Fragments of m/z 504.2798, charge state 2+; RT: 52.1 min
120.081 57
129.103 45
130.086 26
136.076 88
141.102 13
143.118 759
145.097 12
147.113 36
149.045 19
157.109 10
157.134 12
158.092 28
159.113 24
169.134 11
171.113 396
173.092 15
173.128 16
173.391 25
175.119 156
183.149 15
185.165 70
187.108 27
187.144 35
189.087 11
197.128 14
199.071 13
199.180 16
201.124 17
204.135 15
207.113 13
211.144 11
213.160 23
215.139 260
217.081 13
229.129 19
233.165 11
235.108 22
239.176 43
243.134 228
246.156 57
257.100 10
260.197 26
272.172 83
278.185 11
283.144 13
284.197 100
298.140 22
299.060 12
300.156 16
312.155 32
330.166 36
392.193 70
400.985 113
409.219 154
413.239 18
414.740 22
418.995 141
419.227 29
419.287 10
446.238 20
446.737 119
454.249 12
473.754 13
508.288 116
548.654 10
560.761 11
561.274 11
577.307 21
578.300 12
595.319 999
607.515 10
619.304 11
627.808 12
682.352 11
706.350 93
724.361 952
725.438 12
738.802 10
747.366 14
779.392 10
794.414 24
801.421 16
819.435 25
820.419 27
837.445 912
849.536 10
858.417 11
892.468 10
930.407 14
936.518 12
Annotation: 175.12 is y1 +R; 246.16 is y2 +A; 409.22 is y3 +Y; 508.29 is y4 +V; 595.32 is y5 +S; 724.36 is y6 +E; 837.45 is y7 +I; 419.23 is y7²⁺; 936.52 is y8 +V; 171.11 is b2 +AV; 284.20 is b3 +I; 413.24 is b4 +E; 157.11 is y1-H2O; 158.09 is y1-NH3; 229.13 is y2-NH3; 392.19 is y3-NH3; 577.31 is y5-H2O; 706.35 is y6-H2O; 819.44 is y7-H2O; 820.42 is y7-NH3; 143.12 is a2; 159.11 is SV-CO internal; 185.17 is VI-CO internal; 187.11 is SV internal; 189.09 is ES-CO internal; 199.07 is ES-H2O internal; 207.11 is YA-CO internal; 213.16 is VI internal; 215.14 is IE-CO internal; 217.08 is ES internal; 235.11 is YA internal; 243.13 is IE internal; 312.16 is IES-H2O internal; 330.17 is IES internal; 136.08 is immonium Y
First choice: AVIESVYAR
Probability correct: 99%
Modifications: none
Mass error: +0.3 ppm
Intensity explained: 81%
Bonds covered: 8 of 8
Neutral mass: 1006.545 Da
Residues whose order the peaks leave open: none

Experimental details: Digested with trypsin. The instrument was Orbitrap Fusion, and the fragmentation method was HCD.